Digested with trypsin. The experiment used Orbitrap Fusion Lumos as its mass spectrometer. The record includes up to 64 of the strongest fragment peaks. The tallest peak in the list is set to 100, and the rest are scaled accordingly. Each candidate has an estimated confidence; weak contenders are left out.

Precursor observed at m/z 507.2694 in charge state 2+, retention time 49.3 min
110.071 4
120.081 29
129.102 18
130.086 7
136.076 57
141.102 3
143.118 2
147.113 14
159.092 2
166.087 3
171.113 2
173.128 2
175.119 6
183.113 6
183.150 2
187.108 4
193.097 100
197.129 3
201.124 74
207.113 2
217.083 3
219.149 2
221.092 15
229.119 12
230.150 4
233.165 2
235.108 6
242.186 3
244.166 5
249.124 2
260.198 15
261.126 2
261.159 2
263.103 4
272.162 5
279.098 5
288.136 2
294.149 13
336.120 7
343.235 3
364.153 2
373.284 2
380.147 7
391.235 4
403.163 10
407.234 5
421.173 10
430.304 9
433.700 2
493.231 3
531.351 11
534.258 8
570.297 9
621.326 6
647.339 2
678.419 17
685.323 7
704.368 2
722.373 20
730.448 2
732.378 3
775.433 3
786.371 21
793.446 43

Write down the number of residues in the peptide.
Peptide length = 9 residues.

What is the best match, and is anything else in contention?
GYDFTGILK
Chance of being right: 99%

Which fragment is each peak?
a2 (193.10) | imm(Y) (136.08) | y7 (793.45) | imm(F) (120.08) | y1-18 (129.10) | y6 (678.42) | y2 (260.20) | b2 (221.09) | y1 (147.11) | y5 (531.35) | int DFTG (421.17) | y4 (430.30) | b3 (336.12) | y1-17 (130.09) | int DF-28 (235.11) | int TGI (272.16) | int YD (279.10) | int DF (263.10) | y7-18 (775.43) | y2-18 (242.19) | y3 (373.28) | int FT (249.12) | int GI-28 (143.12) | int DFT (364.15) | int GI (171.11)

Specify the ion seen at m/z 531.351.
What appears at m/z 531.351 is y5, namely the last 5 residues (TGILK), charge 1+.

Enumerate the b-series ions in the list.
b2 and b3.

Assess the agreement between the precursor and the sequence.
The error is +1.3 ppm, given a calculated m/z of 507.2687.

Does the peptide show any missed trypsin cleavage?
The peptide contains none.